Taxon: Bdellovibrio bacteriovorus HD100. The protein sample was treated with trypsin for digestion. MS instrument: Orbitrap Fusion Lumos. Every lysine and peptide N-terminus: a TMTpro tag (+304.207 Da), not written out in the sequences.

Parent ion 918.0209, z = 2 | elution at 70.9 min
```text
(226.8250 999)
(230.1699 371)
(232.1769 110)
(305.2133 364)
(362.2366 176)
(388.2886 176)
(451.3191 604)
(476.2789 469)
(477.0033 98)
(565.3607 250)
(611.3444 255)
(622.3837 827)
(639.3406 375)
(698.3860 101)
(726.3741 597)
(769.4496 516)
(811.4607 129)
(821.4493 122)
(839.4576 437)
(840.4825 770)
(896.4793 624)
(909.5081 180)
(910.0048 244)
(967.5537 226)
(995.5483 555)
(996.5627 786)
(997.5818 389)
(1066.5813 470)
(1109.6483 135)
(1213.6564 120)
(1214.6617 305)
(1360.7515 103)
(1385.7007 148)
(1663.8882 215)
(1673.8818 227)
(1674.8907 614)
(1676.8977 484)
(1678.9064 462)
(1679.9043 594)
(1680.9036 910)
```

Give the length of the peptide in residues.
Residue count: 12.

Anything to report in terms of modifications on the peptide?
None.

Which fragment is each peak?
451.3191 = y1 | 565.3607 = y2 | 622.3837 = y3 | 769.4496 = y4 | 840.4825 = y5 | 1109.6483 = y8 | 362.2366 = b1 | 476.2789 = b2 | 639.3406 = b3 | 726.3741 = b4 | 839.4576 = b5 | 896.4793 = b6 | 995.5483 = b7 | 1066.5813 = b8 | 1213.6564 = b9 | 821.4493 = b5-H2O | 611.3444 = a3 | 811.4607 = a5 | 967.5537 = a7 | 909.5081 = prec-NH3^2 | 305.2133 = cleaved tag | 910.0048 = prec-NH3^2 M+1

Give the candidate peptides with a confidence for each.
1. GNYSLGVAFGNK (confidence 99%)

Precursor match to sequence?
By calculation the m/z is 918.0190, which means an error of +2.1 ppm.

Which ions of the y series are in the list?
y1, y2, y3, y4, y5 and y8.